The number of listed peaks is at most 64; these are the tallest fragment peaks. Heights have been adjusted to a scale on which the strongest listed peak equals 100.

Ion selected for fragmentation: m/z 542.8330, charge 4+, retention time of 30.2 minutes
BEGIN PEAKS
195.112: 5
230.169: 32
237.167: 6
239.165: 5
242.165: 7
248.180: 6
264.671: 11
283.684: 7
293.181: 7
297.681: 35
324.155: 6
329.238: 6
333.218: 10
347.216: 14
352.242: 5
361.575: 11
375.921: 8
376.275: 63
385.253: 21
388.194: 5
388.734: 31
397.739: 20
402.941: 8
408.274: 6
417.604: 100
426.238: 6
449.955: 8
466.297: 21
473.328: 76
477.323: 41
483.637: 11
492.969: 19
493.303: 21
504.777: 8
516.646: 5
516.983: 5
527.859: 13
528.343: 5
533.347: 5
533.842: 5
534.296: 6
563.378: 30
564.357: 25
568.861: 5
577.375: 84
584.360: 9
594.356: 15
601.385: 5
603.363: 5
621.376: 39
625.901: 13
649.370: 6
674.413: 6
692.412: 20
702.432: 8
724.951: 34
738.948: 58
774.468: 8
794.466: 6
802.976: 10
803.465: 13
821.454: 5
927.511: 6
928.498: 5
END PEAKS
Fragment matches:
- internal-PP, 195.11
- intact tag, 230.17
- y2(2+), 239.17
- internal-PPE, 324.16
- b5(3+), 361.58
- y1, 376.28
- b6(3+), 385.25
- b7(3+), 417.60
- b8(3+), 449.96
- y2, 477.32
- b9(3+), 492.97
- b9(3+) isotope, 493.30
- b10(3+), 516.65
- b10(3+) isotope, 516.98
- b5-NH3(2+), 533.35
- y3, 564.36
- b6-NH3(2+), 568.86
- b6(2+), 577.38
- y4-H2O, 603.36
- y4, 621.38
- b7(2+), 625.90
- y5, 692.41
- b9(2+), 738.95
- b10(2+), 774.47
- b11-NH3(2+), 794.47
- b11(2+), 802.98
- y6, 821.45
Suggested sequence: (+229.16)-K(+229.16)RPLEAPPEAGSTK(+229.16)
Confidence: confident, 99%
Chemical formula: C88[13C]12H169N22[15N]3O27
Share of listed intensity explained: 57%
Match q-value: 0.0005
Observed mass: 2167.303 Da
Residues whose order the peaks leave open: K1-E5

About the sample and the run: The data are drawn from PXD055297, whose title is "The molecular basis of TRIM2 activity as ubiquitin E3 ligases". The study's record names Homo sapiens and Mus musculus. Experimental condition: method: TMT isobaric labelling, high pH reversed-phase fractionation, nanoLC-MS/MS DDA; fraction: fraction 3. For digestion, trypsin was used. The fragmentation method was HCD.